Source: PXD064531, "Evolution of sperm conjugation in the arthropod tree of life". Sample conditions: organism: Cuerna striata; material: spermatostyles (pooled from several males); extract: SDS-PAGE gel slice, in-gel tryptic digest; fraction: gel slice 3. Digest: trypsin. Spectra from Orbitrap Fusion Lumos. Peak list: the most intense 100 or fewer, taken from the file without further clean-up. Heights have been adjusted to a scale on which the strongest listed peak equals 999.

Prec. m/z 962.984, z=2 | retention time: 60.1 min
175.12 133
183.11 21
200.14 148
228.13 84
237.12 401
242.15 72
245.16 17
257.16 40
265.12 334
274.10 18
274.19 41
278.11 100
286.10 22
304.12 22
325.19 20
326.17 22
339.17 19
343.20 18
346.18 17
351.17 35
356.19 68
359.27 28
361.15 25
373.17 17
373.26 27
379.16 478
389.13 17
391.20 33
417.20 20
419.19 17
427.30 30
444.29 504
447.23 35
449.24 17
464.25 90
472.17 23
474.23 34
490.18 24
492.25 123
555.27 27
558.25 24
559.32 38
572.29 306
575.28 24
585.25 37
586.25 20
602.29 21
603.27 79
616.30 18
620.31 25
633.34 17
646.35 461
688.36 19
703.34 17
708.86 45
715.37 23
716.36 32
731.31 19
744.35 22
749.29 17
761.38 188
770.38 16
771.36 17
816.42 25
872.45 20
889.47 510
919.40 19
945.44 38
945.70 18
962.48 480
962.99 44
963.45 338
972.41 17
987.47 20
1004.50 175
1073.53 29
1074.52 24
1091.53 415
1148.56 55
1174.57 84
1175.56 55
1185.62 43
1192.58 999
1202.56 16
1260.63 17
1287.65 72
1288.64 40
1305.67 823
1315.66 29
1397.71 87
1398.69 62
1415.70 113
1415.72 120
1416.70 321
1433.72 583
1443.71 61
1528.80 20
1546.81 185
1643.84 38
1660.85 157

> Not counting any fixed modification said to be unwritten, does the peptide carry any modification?
No, there is none to report.

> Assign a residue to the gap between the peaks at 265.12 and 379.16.
The peaks are 114.04 apart, matching asparagine (N) with residue mass 114.04.

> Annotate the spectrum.
175.12 [y1] | 274.19 [y2] | 373.26 [y3] | 444.29 [y4] | 559.32 [y5] | 646.35 [y6] | 761.38 [y7] | 889.47 [y8] | 1004.50 [y9] | 1091.53 [y10] | 1192.58 [y11] | 1305.67 [y12] | 1433.72 [y13] | 1546.81 [y14] | 1660.85 [y15] | 265.12 [b2] | 379.16 [b3] | 492.25 [b4] | 620.31 [b5] | 257.16 [y2-NH3] | 744.35 [y7-NH3] | 872.45 [y8-NH3] | 987.47 [y9-NH3] | 1073.53 [y10-H2O] | 1074.52 [y10-NH3] | 1174.57 [y11-H2O] | 1287.65 [y12-H2O] | 1415.72 [y13-H2O] | 1416.70 [y13-NH3] | 708.86 [y13-NH3^2] | 1528.80 [y14-H2O] | 1643.84 [y15-NH3] | 361.15 [b3-H2O] | 474.23 [b4-H2O] | 602.29 [b5-H2O] | 603.27 [b5-NH3] | 716.36 [b6-NH3] | 237.12 [a2] | 351.17 [a3] | 464.25 [a4] | 962.99 [prec^2] | 200.14 [internal NI-CO] | 228.13 [internal NI] | 242.15 [internal IQ] | 274.10 [internal SDA] | 278.11 [internal YN] | 286.10 [internal TSD-H2O] | 304.12 [internal TSD] | 325.19 [internal QLT-H2O] | 343.20 [internal QLT] | 356.19 [internal NIQ] | 373.17 [internal SDAV] | 389.13 [internal DSDA] | 391.20 [internal YNI] | 417.20 [internal LTSD]

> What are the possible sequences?
  TYNIQLTSDKDSDAVVR (0.99)

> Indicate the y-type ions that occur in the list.
y1, y2, y3, y4, y5, y6, y7, y8, y9, y10, y11, y12, y13, y14 and y15.